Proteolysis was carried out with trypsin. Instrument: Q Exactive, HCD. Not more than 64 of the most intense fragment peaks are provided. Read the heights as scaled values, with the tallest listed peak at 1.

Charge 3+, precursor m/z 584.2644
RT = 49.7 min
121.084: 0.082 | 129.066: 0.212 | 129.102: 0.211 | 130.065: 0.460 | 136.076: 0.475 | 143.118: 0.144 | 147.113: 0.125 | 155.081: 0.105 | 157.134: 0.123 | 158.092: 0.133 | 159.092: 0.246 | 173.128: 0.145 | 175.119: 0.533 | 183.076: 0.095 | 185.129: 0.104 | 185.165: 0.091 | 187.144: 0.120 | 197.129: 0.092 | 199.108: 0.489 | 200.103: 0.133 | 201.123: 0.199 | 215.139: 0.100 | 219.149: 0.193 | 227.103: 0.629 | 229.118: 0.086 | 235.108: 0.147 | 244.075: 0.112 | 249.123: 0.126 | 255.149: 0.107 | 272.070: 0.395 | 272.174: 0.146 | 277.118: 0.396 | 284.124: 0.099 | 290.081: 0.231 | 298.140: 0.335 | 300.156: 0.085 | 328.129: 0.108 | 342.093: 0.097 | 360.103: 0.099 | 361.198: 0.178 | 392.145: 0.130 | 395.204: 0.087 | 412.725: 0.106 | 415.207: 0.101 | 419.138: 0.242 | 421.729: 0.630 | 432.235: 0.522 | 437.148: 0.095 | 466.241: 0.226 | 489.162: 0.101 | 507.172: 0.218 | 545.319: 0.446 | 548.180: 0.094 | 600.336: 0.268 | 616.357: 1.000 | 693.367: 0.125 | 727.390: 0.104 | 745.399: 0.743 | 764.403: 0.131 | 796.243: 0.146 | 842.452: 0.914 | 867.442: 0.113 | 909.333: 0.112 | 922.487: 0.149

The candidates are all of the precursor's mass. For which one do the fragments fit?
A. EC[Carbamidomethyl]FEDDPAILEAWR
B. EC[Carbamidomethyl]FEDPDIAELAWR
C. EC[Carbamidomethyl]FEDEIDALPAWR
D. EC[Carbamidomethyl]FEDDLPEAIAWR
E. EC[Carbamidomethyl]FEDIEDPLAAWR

D, which is EC[Carbamidomethyl]FEDDLPEAIAWR. How many b and y ions match? 6 for A, 7 for B, 5 for C, 12 for D and 6 for E.

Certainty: 99%
Peak annotations:
157.134 → int. AI-CO
158.092 → y1-NH3
159.092 → imm. W
175.119 → y1
185.129 → int. AI
199.108 → int. PE-CO
201.123 → int. DL-CO
227.103 → int. PE
229.118 → int. DL
249.123 → int. FE-CO
272.070 → b2-H2O
277.118 → int. FE
290.081 → b2
298.140 → int. PEA
342.093 → int. EDD-H2O
360.103 → int. EDD
361.198 → y2
392.145 → int. FED
412.725 → y7-H2O(2+)
415.207 → y3-NH3
419.138 → b3-H2O
421.729 → y7(2+)
432.235 → y3
437.148 → b3
507.172 → int. FEDD
545.319 → y4
548.180 → b4-H2O
616.357 → y5
727.390 → y6-H2O
745.399 → y6
796.243 → b6
842.452 → y7
909.333 → b7